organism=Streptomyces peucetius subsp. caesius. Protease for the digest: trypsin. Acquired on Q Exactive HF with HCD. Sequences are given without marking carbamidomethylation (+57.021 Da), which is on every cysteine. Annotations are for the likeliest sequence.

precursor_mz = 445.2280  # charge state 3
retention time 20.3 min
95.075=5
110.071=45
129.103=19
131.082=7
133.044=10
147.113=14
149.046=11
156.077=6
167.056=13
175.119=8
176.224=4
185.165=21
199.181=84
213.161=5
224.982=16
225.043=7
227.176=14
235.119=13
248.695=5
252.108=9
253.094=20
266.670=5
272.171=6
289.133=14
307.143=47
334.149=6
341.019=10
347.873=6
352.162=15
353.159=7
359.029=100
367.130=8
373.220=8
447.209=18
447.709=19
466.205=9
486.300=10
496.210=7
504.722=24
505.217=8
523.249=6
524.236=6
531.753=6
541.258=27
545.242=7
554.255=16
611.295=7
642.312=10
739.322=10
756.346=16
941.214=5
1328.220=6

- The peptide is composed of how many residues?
  The peptide has 11 residues.

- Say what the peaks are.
  147.113 = y1 | 307.143 = y2 | 541.258 = y4 | 642.312 = y5 | 756.346 = y6 | 447.209 = y7++ | 504.722 = y8++ | 554.255 = y9++ | 227.176 = b2 | 129.103 = y1-H2O | 289.133 = y2-H2O | 523.249 = y4-H2O | 524.236 = y4-NH3 | 739.322 = y6-NH3 | 496.210 = y8-NH3++ | 545.242 = y9-H2O++ | 199.181 = a2 | 185.165 = int(LV-CO) | 213.161 = int(LV) | 235.119 = int(PH) | 252.108 = int(HN) | 253.094 = int(DH) | 352.162 = int(VDH) | 353.159 = int(HNT) | 466.205 = int(VDHN) | 110.071 = Imm-H | 133.044 = Imm-C(cam) | 447.709 = y7++ M+1

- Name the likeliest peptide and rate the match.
  LLVDHNTPHCK
Probability: 0.99